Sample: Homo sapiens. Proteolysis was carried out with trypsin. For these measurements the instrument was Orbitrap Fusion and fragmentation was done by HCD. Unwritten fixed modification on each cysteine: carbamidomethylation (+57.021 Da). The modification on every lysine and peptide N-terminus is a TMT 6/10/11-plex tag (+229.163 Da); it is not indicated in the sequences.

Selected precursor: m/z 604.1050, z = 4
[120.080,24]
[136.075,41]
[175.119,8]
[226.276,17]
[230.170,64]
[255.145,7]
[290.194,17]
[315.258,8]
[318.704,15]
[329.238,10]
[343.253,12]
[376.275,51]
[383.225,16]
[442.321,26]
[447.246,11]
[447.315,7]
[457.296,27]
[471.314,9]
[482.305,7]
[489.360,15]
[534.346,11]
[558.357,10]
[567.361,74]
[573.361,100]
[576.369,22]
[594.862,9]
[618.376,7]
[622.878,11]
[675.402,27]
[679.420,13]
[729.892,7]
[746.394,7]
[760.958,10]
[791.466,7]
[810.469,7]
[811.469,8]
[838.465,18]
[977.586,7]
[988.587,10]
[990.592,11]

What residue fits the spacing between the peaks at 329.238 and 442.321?
The observed gap, 113.083, agrees with the residue mass of leucine or isoleucine (L/I), 113.084.

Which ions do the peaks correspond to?
- y1 +R, 175.119
- y4 +PLP, 482.305
- y7++ +LYK, 558.357
- y8++ +E, 622.878
- y9++ +L, 679.420
- y10++ +Y, 760.958
- b1 +V, 329.238
- b2 +L, 442.321
- b3++ +H, 290.194
- b4++ +G, 318.704
- b5++ +E, 383.225
- y2-NH3, 255.145
- int. YKP, 618.376
- imm. Y, 136.075
- tag ion, 230.170

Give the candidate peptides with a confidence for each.
VLHGEQYLELYKPLPR
Probability: 99%

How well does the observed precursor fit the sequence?
From the calculated m/z, 604.1057, an error of -1.1 ppm follows.

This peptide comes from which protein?
Peroxisomal multifunctional enzyme type 2 (HSD17B4, P51659), residues 404 to 419.

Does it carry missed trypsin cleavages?
Zero.